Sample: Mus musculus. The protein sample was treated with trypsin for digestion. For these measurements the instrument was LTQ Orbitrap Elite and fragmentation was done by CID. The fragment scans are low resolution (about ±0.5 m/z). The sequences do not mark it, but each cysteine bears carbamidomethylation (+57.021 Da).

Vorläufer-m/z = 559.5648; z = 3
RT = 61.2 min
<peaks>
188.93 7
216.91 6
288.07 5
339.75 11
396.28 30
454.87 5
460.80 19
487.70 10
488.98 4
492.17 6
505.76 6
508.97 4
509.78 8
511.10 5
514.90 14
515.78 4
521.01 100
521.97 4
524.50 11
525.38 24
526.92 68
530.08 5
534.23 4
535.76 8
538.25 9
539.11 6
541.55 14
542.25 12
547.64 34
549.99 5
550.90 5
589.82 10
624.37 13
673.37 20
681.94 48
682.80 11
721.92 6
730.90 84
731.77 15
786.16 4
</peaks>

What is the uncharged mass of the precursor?
The expression (m/z − 1.00728) × 3 evaluates to 1675.673 Da.

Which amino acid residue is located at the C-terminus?
Residue: arginine (R).

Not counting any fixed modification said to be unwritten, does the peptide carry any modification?
Yes, record phosphorylation on S4.

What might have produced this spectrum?
DTDS(ph)EEEIREAFR (prob. 0.99)

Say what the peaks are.
y5(2+) at 339.75 | y6(2+) at 396.28 | y7(2+) at 460.80 | y8(2+) at 525.38 | y9(2+) at 589.82 | y10(2+) at 673.37 | y11(2+) at 730.90 | y11(3+) at 487.70 | b2 at 216.91 | y10-H3PO4(2+) at 624.37 | y11-H3PO4(2+) at 681.94 | b5-H3PO4 at 530.08 | precursor-H3PO4(3+) at 526.92

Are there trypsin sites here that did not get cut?
1 altogether: after R9.